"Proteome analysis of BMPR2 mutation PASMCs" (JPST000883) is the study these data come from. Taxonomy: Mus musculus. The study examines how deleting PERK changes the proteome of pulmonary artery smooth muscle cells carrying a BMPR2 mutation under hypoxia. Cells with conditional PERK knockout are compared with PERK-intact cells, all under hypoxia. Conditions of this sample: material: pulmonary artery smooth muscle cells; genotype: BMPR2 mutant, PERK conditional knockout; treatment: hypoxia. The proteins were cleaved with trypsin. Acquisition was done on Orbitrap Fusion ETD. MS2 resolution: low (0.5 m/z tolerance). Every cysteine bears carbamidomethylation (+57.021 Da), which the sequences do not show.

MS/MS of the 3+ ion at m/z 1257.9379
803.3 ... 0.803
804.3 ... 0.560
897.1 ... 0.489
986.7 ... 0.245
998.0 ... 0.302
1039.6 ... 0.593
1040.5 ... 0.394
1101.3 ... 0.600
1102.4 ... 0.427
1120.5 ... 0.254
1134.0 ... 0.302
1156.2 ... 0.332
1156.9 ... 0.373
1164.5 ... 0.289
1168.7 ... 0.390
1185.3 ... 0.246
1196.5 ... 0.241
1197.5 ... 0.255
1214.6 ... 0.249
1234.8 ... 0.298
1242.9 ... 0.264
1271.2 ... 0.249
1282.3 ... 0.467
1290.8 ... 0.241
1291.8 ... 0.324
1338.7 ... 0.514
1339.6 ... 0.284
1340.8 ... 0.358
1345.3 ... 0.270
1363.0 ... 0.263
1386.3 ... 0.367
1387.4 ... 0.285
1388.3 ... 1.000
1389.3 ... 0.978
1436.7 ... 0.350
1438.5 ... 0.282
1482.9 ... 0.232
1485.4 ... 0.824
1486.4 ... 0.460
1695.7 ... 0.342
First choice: YGPQYGHPPPPPPPPDYGPHADSPVLMVYGLDQSK with an M+1 precursor
Reliability: very weak
Lower-ranked matches: -
Neutral mass: 3770.792 Da (M+1 peak)
Peak annotations: 803.3 (b7) | 1290.8 (y24²⁺) | 1436.7 (y13) | 1482.9 (b14)